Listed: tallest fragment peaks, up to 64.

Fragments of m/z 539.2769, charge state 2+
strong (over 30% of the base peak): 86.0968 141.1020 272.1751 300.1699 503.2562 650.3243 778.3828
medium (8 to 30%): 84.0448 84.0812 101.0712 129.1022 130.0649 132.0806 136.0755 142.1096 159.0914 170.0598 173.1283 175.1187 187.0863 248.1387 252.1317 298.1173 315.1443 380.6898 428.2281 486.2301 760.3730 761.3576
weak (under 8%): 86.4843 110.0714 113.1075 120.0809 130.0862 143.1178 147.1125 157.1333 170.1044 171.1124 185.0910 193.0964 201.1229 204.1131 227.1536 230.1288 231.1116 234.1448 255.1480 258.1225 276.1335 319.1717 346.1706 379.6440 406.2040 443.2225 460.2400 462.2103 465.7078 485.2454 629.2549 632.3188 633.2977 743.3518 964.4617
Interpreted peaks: {"y1 +R": 175.1187, "y3 +GS": 319.1717, "y4 +S": 406.2040, "y5 +P": 503.2562, "y5²⁺": 252.1317, "y6 +F": 650.3243, "y7 +Q": 778.3828, "y8 +W": 964.4617, "b2 +LW": 300.1699, "b3 +Q": 428.2281, "y5-H2O": 485.2454, "y5-NH3": 486.2301, "y6-H2O": 632.3188, "y6-NH3": 633.2977, "y7-H2O": 760.3730, "y7-NH3": 761.3576, "y7-H2O²⁺": 380.6898, "a2": 272.1751, "internal PS": 185.0910, "internal QF-CO": 248.1387, "internal QF": 276.1335, "internal WQ": 315.1443, "internal WQF": 462.2103, "Imm-Q-NH3": 84.0448, "Imm-L/I": 86.0968, "Imm-Q": 101.0712, "Imm-F": 120.0809, "Imm-W": 159.0914}
Best candidate: LWQFPSGSR, probability 99%
Matched intensity: 70%
Cleavages seen: 7 of 8
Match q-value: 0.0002
Protein: Uncharacterized protein (PBR_1709, D8DV93)
Protein positions: 782-790
Organism: Segatella baroniae
Observed mass: 1076.539 Da
Order not fixed by the main ion series: G7-S8

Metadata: Sample: Segatella baroniae B14. Sample conditions: strain: B14; material: cells; medium: M2-B. Protein digestion was performed with trypsin. MS2 spectra: HCD, acquired on Q Exactive HF.